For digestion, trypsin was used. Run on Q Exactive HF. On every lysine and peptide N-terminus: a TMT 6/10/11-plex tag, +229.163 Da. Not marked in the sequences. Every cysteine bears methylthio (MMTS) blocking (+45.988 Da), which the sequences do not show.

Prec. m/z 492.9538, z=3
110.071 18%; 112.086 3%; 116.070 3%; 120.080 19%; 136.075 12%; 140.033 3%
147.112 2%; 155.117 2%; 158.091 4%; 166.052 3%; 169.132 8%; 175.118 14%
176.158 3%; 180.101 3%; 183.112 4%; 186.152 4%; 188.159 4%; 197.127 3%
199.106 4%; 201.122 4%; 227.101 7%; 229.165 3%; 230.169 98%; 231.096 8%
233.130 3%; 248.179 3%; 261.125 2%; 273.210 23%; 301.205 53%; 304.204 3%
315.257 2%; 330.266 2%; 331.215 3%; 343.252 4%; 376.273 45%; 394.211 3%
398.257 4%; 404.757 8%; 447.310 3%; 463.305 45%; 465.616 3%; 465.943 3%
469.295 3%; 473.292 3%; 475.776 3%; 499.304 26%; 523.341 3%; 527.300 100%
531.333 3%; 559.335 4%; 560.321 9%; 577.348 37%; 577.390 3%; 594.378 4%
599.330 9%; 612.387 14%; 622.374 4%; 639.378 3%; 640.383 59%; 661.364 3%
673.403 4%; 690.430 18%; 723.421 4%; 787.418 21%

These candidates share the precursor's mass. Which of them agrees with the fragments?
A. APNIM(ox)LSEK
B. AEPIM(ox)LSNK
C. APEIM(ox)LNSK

The answer is C, APEIM(ox)LNSK.

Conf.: very strong, 99%
Fragment matches: 527.30 -> b3 | 230.17 -> tag ion | 640.38 -> b4 | 301.21 -> b1 | 376.27 -> y1 | 463.31 -> y2 | 577.35 -> y3 | 499.30 -> a3 | 273.21 -> a1 | 787.42 -> b5 | 690.43 -> y4 | 612.39 -> a4 | 560.32 -> y3-NH3 | 227.10 -> int PE | 723.42 -> b5-CH4SO | 673.40 -> y4-NH3 | 559.34 -> y3-H2O | 398.26 -> b2 | 622.37 -> b4-H2O | 199.11 -> int PE-CO | 233.13 -> int IM(ox)-CO | 475.78 -> y6++ | 261.13 -> int IM(ox)